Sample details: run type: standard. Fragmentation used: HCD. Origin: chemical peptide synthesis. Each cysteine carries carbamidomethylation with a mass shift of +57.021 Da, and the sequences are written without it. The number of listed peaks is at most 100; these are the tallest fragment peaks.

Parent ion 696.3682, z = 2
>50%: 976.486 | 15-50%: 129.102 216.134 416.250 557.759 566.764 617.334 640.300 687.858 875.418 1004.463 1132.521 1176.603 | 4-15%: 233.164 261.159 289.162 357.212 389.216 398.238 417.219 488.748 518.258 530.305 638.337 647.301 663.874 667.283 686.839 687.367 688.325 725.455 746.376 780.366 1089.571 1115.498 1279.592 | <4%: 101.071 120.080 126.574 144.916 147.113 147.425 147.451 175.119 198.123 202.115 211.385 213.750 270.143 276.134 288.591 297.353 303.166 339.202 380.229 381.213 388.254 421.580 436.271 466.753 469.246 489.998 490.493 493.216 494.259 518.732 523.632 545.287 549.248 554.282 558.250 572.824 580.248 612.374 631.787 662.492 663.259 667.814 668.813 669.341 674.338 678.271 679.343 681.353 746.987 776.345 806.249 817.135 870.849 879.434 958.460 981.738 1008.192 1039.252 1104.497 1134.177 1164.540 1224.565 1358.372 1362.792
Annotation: y1+ at 175.119, y4+ at 493.216, y5+ at 580.248, y6+ at 667.283, y7+ at 780.366, y8+ at 879.434, y9+ at 976.486, y9++ at 488.748, y10+ at 1089.571, y10++ at 545.287, y11+ at 1176.603, b2+ at 216.134, b3+ at 303.166, b4+ at 416.250, b6+ at 612.374, b7+ at 725.455, b2-H2O+ at 198.123, b4-H2O+ at 398.238, a4+ at 388.254, precursor-H2O++ at 687.367, precursor-NH3++ at 687.858
Top candidate: SKSLPVLSSASCR - very high, 99%
PTMs: only the fixed ones
Elemental formula: C57H102N18O20S
Monoisotopic mass: 1390.7238 Da
Precursor mass error: -1.4 ppm
Bond coverage: 9 of 12